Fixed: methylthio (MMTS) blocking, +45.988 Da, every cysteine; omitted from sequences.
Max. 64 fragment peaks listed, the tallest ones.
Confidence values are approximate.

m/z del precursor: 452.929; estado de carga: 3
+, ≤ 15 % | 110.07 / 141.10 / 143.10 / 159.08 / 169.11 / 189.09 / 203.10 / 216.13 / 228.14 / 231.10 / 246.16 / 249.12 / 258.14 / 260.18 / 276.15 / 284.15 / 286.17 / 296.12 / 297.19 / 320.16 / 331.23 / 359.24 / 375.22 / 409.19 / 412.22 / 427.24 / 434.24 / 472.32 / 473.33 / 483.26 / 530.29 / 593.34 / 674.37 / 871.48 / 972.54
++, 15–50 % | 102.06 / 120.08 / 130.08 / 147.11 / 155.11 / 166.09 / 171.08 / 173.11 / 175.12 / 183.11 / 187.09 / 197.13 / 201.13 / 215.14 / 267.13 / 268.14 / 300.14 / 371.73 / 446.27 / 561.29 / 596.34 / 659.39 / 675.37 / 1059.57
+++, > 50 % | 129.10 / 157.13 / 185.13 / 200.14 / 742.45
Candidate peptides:
* IALSTEPAKDALK - 0.99
Modified residues: none
Formula: C60H105N15O20
Theoretical neutral mass: 1355.7660 Da
Bond coverage: 8 of 12
Source protein: Sec16 Sec23-binding domain-containing protein (KY290_003952, A0ABQ7WUE0)
Taxon: Solanum tuberosum
Matched peaks:
| m/z | ion |
|---|---|
| 102.06 | imm. E |
| 147.11 | y1 |
| 157.13 | a2 |
| 185.13 | b2 |
| 297.19 | int PAK |
| 331.23 | y3 |
| 371.73 | y7^2 |
| 412.22 | int PAKD |
| 427.24 | y8-H2O^2 |
| 446.27 | y4 |
| 483.26 | int PAKDA |
| 530.29 | y10^2 |
| 596.34 | int PAKDAL |
| 742.45 | y7 |
| 871.48 | y8 |
| 972.54 | y9 |
| 1059.57 | y10 |

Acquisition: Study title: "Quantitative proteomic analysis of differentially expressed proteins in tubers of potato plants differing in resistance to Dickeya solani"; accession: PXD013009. Species: Solanum tuberosum. The study compares tuber proteomes of potato cultivars and diploid Solanum hybrid clones that are highly resistant or susceptible to the soft-rot bacterium Dickeya solani. Tubers were wounded and inoculated with bacteria, mock-inoculated with water, or left intact, and sampled 8 hours later for label-free proteomics. Recorded for this sample: material: tuber tissue. Proteins were digested with trypsin. Data acquired on Q Exactive.